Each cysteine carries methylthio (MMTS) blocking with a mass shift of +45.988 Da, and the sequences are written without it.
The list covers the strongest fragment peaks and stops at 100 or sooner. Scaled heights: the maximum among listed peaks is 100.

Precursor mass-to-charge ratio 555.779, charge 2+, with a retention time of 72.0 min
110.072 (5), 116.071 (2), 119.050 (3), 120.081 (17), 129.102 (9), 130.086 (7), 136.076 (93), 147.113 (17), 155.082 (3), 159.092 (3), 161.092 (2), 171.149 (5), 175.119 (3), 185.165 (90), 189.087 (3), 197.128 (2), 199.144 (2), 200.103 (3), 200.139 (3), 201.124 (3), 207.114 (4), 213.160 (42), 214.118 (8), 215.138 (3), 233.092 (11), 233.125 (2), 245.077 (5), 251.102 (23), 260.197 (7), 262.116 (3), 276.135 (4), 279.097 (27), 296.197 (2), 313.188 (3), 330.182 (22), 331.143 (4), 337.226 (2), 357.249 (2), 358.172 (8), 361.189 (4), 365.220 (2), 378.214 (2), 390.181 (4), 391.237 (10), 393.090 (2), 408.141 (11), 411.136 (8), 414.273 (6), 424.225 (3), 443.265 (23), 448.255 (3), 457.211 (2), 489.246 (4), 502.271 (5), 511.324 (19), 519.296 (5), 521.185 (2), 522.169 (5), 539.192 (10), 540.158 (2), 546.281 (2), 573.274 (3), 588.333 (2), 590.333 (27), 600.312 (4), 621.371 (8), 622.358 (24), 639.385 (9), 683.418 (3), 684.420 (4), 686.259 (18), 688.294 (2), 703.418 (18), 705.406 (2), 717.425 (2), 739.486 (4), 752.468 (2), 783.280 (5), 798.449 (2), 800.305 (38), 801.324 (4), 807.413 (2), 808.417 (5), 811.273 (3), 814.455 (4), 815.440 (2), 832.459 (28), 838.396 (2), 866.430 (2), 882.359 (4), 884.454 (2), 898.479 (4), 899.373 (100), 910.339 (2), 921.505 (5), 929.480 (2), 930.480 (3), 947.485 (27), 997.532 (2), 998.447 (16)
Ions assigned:
m/z 147.113: y(1) +K
m/z 260.197: y(2) +L
m/z 391.237: y(3) +M
m/z 519.296: y(4) +Q
m/z 590.333: y(5) +A
m/z 703.418: y(6) +L
m/z 832.459: y(7) +E
m/z 947.485: y(8) +D
m/z 279.097: b(2) +YD
m/z 408.141: b(3) +E
m/z 129.102: y(1)-H2O
m/z 130.086: y(1)-NH3
m/z 502.271: y(4)-NH3
m/z 814.455: y(7)-H2O
m/z 815.440: y(7)-NH3
m/z 929.480: y(8)-H2O
m/z 251.102: a(2)
m/z 313.188: LAQ internal
m/z 331.143: AQM internal
m/z 136.076: immonium Y
m/z 930.480: y(8)-H2O M+1
Proposed peptides: {"YDELAQMLK": 0.99}
Modifications: none | Elemental formula: C49H79N11O16S | Intensity explained: 34% | Cleavages seen: 8 of 8 | Source protein: Monoglyceride lipase (Mgll, Q8R431) | Residues: 58-66 | Taxon: Rattus norvegicus | Neutral mass: 1109.543 Da
Another precursor seems to contribute: LVVNFQCDK (2+, m/z 556.27): b(2) 213.160, y(3) 411.136, y(4) 539.192, y(5) 686.259, y(6) 800.305, y(7) 899.373, y(8) 998.447

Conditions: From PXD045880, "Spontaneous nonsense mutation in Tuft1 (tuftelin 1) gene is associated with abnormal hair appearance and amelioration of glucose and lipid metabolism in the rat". Sample organism: Rattus norvegicus. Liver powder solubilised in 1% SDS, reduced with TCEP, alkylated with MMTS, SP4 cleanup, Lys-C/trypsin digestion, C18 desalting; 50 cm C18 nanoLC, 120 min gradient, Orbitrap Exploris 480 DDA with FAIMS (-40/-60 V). Experimental condition: strain: BXH6 recombinant inbred; material: liver; genotype: Tuft1 nonsense mutant. The protease used was trypsin. Instrument: Orbitrap Exploris 480 (fragmentation by HCD).